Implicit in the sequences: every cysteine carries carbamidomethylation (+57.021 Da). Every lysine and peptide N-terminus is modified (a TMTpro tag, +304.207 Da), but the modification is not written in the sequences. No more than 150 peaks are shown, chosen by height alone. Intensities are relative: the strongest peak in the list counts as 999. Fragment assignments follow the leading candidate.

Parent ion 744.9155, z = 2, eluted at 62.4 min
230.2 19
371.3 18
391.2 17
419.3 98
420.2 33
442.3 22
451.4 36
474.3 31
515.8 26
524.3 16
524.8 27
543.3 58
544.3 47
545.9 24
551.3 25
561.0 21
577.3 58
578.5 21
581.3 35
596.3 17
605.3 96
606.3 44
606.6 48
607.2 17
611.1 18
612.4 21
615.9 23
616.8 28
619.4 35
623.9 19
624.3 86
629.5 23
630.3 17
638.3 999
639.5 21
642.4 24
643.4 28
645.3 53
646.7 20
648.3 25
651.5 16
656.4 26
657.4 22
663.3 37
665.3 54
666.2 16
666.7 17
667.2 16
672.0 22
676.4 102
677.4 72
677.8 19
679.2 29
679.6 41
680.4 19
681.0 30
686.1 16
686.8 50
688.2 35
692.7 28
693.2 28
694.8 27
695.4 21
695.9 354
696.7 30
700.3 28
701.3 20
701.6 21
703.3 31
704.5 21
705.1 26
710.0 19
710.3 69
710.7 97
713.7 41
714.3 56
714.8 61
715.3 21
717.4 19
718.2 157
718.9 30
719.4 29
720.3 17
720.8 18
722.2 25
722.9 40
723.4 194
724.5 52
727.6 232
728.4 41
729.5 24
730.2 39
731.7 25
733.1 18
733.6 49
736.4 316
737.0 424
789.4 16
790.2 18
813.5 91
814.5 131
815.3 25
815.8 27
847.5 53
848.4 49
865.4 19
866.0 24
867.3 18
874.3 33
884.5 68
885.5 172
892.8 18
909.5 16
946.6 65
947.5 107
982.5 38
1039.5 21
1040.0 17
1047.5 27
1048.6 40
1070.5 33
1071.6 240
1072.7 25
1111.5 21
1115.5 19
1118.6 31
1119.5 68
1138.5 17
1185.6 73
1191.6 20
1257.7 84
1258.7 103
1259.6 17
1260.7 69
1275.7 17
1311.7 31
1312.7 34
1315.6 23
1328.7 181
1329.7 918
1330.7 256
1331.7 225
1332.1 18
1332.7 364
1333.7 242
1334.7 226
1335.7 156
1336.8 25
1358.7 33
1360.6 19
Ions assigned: y4 at 442.3, y5 +T at 543.3, y6 +V at 642.4, y8 +GN at 813.5, y9 +A at 884.5, y10 +W at 1070.5, b1 +N at 419.3, b2 +W at 605.3, b3 +A at 676.4, b5 +GN at 847.5, b6 +V at 946.6, b7 +T at 1047.5, b8 +A at 1118.6, b9++ +R at 638.3, y6-H2O at 624.3, b9-NH3 at 1257.7, a2 at 577.3, a3 at 648.3, b1 M+1 at 420.2, b2 M+1 at 606.3
Candidate sequences: {"NWAGNVTARPV": "99%"}
PTMs: only the fixed ones | Chemical formula: C60[13C]7H106N18[15N]2O18 | Theoretical neutral mass: 1487.8170 Da | Precursor mass error: -0.3 ppm | Bond coverage: 8 of 10 | Observed mass: 1487.816 Da | Specificity: one end was not made by the enzyme | Order not fixed by the main ion series: G4-N5, P10-V11

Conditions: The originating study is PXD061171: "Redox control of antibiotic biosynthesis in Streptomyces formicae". Organism of origin: Streptomyces formicae. Sample details: material: whole-cell biomass; medium: SFM agar; time: 5 days growth. The sample was digested using trypsin. Instrument: Orbitrap Eclipse; fragmentation: CID. Fragment tolerance: 0.5 m/z.